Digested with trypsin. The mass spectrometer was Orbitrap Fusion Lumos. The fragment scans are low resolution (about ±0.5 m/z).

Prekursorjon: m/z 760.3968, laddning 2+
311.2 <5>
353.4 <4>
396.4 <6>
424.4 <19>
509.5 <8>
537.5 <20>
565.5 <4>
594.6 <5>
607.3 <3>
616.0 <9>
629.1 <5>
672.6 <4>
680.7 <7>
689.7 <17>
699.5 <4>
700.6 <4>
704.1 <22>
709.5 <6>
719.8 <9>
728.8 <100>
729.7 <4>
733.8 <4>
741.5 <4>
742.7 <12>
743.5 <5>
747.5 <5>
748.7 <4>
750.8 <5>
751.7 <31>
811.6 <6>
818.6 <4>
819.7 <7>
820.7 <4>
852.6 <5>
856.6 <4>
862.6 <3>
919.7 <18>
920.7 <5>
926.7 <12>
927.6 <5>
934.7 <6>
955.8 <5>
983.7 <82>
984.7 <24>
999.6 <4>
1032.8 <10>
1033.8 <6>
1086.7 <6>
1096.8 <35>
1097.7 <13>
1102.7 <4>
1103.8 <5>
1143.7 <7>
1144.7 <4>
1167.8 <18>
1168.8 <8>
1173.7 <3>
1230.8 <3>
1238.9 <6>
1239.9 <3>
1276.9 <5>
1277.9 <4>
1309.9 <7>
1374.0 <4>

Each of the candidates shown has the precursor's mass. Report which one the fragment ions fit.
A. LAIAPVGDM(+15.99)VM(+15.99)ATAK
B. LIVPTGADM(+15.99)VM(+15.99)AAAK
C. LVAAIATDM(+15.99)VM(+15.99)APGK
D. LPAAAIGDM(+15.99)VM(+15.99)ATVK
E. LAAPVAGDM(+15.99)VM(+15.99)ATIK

D: LPAAAIGDM(+15.99)VM(+15.99)ATVK. Counting the matched b and y ions gives 6 for A, 3 for B, 2 for C, 19 for D and 4 for E.

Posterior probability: 0.99
Peak identities:
- b4, 353.4
- b5, 424.4
- a6, 509.5
- b6, 537.5
- y5, 565.5
- b7, 594.6
- y14^2, 704.1
- b8, 709.5
- p-H2O^2, 751.7
- y7, 811.6
- b9, 856.6
- y8, 926.7
- y8 iso1, 927.6
- b10, 955.8
- y9, 983.7
- y9 iso1, 984.7
- y10, 1096.8
- y10 iso1, 1097.7
- b11, 1102.7
- y11, 1167.8
- y11 iso1, 1168.8
- b12, 1173.7
- y12, 1238.9
- y12 iso1, 1239.9
- y13, 1309.9
- b14, 1374.0